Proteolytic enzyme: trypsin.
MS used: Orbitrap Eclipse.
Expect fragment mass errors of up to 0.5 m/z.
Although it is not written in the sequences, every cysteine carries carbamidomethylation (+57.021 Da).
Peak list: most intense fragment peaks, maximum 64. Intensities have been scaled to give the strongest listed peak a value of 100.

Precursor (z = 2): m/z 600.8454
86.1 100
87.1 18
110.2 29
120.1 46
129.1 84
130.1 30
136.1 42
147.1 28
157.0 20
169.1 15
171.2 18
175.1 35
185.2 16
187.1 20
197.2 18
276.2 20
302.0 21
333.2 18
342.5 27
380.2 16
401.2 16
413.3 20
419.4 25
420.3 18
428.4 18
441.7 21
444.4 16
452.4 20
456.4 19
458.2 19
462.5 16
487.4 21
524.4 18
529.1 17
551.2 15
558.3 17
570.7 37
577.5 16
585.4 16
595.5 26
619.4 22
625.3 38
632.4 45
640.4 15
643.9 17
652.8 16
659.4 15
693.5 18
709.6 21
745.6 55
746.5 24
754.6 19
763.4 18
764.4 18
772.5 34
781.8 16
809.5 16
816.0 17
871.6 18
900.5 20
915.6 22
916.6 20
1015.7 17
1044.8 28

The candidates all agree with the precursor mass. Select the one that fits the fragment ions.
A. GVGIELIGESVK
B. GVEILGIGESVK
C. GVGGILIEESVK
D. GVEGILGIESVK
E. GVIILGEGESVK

Answer D: GVEGILGIESVK.

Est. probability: 99%
Fragment assignments: y1 at 147.1, y3 at 333.2, y4 at 462.5, y6 at 632.4, y7 at 745.6, y9 at 915.6, y10 at 1044.8, b5 at 456.4, y5-NH3 at 558.3, a2 at 129.1, immonium L/I at 86.1, y7 isotope at 746.5